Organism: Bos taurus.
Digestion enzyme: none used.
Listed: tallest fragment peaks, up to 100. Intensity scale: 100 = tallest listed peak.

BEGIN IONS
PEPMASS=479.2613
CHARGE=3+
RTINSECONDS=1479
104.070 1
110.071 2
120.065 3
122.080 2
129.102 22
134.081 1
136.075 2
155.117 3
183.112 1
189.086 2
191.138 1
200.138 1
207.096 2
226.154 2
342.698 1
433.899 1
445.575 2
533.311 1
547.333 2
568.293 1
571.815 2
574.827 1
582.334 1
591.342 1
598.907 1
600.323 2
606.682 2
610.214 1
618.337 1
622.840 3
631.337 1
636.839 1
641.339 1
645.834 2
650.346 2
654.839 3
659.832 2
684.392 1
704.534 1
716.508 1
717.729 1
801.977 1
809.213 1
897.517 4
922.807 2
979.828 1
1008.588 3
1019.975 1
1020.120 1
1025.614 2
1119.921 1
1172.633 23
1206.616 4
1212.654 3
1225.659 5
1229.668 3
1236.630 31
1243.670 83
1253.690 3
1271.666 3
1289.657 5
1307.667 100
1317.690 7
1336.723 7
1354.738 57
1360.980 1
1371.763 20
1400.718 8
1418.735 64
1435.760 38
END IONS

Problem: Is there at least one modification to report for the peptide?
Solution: Yes (oxidation on M11).

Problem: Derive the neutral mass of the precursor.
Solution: The m/z less the proton mass (1.00728), all multiplied by 3, is 1434.762 Da.

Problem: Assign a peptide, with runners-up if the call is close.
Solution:
#1 KATLRIARDGM(+15.99)ST	0.99

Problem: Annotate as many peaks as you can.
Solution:
m/z 120.065: y_1
m/z 207.096: y_2
m/z 568.293: y_10^2+
m/z 1236.630: y_11
m/z 1307.667: y_12
m/z 200.138: b_2
m/z 1025.614: b_9
m/z 1229.668: b_11
m/z 189.086: y_2-H2O
m/z 1172.633: y_11-CH4SO
m/z 1243.670: y_12-CH4SO
m/z 1289.657: y_12-H2O
m/z 183.112: b_2-NH3
m/z 1008.588: b_9-NH3
m/z 533.311: b_10-NH3^2+
m/z 1212.654: b_11-NH3
m/z 650.346: b_12-NH3^2+
m/z 1435.760: p

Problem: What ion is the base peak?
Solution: The peak at m/z 1307.667 belongs to y_12, i.e. the last 12 residues (ATLRIARDGMST), charge 1+.

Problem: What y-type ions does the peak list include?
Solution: y1, y2, y10, y11 and y12.

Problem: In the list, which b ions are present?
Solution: b2, b9 and b11.